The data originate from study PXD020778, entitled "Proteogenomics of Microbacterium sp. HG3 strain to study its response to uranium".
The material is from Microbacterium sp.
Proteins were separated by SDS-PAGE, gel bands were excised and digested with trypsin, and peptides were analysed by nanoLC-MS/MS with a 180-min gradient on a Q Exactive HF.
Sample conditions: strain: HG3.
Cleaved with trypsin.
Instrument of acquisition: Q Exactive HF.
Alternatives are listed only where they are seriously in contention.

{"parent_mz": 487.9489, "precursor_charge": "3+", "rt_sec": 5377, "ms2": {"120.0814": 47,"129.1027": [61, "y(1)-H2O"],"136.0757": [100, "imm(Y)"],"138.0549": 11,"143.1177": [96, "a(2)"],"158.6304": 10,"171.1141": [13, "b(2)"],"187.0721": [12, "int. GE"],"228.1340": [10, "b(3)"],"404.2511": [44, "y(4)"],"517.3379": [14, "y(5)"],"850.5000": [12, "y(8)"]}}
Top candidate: GLGVGEVGYLITGVK (high)
Theoretical neutral mass: 1460.8239 Da; Precursor error: +0.7 ppm; Intensity explained: 84%; Bond coverage: 5 of 14; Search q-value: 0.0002; Measured neutral mass: 1460.825 Da; Order not fixed by the main ion series: G1-L2, V4-V7, G8-L10, T12-K15